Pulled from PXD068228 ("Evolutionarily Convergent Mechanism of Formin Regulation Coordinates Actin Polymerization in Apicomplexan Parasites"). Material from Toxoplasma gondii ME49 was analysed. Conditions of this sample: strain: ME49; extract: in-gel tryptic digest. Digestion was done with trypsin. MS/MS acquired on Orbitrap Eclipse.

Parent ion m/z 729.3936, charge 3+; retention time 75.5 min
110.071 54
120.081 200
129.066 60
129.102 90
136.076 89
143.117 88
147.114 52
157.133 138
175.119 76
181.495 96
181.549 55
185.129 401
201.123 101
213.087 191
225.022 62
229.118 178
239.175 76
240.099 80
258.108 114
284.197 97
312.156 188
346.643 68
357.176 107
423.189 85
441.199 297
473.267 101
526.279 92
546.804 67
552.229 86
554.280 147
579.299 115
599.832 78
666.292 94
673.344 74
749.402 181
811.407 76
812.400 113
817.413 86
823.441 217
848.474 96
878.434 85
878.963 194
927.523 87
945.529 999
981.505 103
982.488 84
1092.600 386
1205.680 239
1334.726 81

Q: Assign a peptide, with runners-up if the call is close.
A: LAVEQPDVEIFPVGIHGTHK
Est. probability: 0.99
Alternative assignments: none in contention

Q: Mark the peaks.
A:
m/z 147.11: y1
m/z 579.30: y5
m/z 749.40: y7
m/z 848.47: y8
m/z 945.53: y9
m/z 473.27: y9 2+
m/z 1092.60: y10
m/z 546.80: y10 2+
m/z 1205.68: y11
m/z 1334.73: y12
m/z 823.44: y15 2+
m/z 185.13: b2
m/z 284.20: b3
m/z 129.10: y1-H2O
m/z 927.52: y9-H2O
m/z 878.96: y16-NH3 2+
m/z 157.13: a2
m/z 201.12: internal-VE-CO
m/z 213.09: internal-PD
m/z 229.12: internal-VE
m/z 240.10: internal-EQ-H2O
m/z 258.11: internal-EQ
m/z 312.16: internal-PDV
m/z 357.18: internal-VEQ
m/z 441.20: internal-PDVE
m/z 554.28: internal-PDVEI
m/z 110.07: immonium H
m/z 120.08: immonium F